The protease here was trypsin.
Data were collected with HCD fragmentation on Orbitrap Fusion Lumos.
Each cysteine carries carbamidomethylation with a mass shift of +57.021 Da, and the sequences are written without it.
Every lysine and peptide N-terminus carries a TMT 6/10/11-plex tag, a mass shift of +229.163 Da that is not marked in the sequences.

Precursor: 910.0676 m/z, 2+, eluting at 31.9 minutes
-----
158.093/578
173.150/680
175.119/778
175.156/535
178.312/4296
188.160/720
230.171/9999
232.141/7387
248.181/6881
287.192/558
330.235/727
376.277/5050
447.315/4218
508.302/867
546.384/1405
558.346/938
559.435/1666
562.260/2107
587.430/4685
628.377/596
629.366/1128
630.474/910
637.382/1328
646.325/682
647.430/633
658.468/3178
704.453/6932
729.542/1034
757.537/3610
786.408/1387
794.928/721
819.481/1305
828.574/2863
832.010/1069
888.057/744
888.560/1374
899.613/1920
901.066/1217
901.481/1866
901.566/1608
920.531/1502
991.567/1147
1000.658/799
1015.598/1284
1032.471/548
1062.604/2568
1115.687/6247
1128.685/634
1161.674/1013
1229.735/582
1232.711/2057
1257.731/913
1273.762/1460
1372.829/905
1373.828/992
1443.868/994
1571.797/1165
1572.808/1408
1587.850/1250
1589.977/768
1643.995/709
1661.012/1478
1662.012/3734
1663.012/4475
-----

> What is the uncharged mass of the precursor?
Mass (neutral) 1818.121 Da, computed as (m/z − 1.00728) × 2.

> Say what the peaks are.
376.277 y1 +K, 447.315 y2 +A, 546.384 y3 +V, 647.430 y4 +T, 704.453 y5 +G, 819.481 y6 +N[+0.9840], 920.531 y7 +T, 991.567 y8 +A, 1062.604 y9 +A, 1161.674 y10 +V, 1232.711 y11 +A, 587.430 b1 +K, 658.468 b2 +A, 757.537 b3 +V, 828.574 b4 +A, 899.613 b5 +A, 1000.658 b6 +T, 1115.687 b7 +N[+0.9840], 558.346 b7++, 1273.762 b9 +GT, 637.382 b9++, 1372.829 b10 +V, 1443.868 b11 +A, 628.377 b9-H2O++, 559.435 a1, 630.474 a2, 729.542 a3, 901.066 parent-H2O++, 230.171 intact tag, 901.566 parent-H2O++ isotope, 1373.828 b10 isotope

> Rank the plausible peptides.
#1 KAVAATN[+0.9840]GTVAK - firm, 99%

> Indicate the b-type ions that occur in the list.
b1, b2, b3, b4, b5, b6, b7, b9, b10 and b11.

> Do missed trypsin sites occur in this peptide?
1, namely after K1.

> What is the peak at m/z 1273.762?
m/z 1273.762 is due to b9, that is, the first 9 residues (KAVAATNGT), charge 1+.